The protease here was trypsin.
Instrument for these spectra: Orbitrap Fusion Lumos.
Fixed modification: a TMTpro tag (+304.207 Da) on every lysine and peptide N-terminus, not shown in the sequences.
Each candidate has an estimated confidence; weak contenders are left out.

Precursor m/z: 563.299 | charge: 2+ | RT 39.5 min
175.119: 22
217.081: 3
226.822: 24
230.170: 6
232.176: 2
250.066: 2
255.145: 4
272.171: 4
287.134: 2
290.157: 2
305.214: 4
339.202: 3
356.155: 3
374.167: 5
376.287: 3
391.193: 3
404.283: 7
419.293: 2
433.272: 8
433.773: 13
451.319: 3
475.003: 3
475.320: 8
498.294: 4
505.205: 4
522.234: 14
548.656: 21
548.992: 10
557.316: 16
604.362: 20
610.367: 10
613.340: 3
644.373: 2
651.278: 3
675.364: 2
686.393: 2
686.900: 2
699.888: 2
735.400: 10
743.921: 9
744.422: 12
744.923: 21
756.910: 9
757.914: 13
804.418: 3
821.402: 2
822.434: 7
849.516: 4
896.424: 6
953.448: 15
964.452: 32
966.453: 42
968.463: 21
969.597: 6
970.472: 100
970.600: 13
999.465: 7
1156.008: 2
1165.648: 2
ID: VAEMSER 99%
Elemental formula: C40[13C]7H81N11[15N]2O16S
Matched intensity: 20%
Cleavages seen: 6 of 6
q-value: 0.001
Order taken from the database: none
Explained peaks:
175.119: 22 = y1+
217.081: 3 = unknown
226.822: 24 = unknown
230.170: 6 = unknown
232.176: 2 = unknown
250.066: 2 = unknown
255.145: 4 = unknown
272.171: 4 = unknown
287.134: 2 = y2-NH3+
290.157: 2 = unknown
305.214: 4 = whole tag
339.202: 3 = unknown
356.155: 3 = unknown
374.167: 5 = y3-NH3+
376.287: 3 = a1+
391.193: 3 = y3+
404.283: 7 = b1+
419.293: 2 = unknown
433.272: 8 = unknown
433.773: 13 = unknown
451.319: 3 = unknown
475.003: 3 = unknown
475.320: 8 = b2+
498.294: 4 = unknown
505.205: 4 = y4-NH3+
522.234: 14 = y4+
548.656: 21 = unknown
548.992: 10 = unknown
557.316: 16 = unknown
604.362: 20 = b3+
610.367: 10 = unknown
613.340: 3 = unknown
644.373: 2 = unknown
651.278: 3 = y5+
675.364: 2 = unknown
686.393: 2 = unknown
686.900: 2 = unknown
699.888: 2 = unknown
735.400: 10 = b4+
743.921: 9 = unknown
744.422: 12 = unknown
744.923: 21 = unknown
756.910: 9 = unknown
757.914: 13 = unknown
804.418: 3 = b5-H2O+
821.402: 2 = unknown
822.434: 7 = b5+
849.516: 4 = unknown
896.424: 6 = unknown
953.448: 15 = unknown
964.452: 32 = unknown
966.453: 42 = unknown
968.463: 21 = unknown
969.597: 6 = unknown
970.472: 100 = unknown
970.600: 13 = unknown
999.465: 7 = unknown
1156.008: 2 = unknown
1165.648: 2 = unknown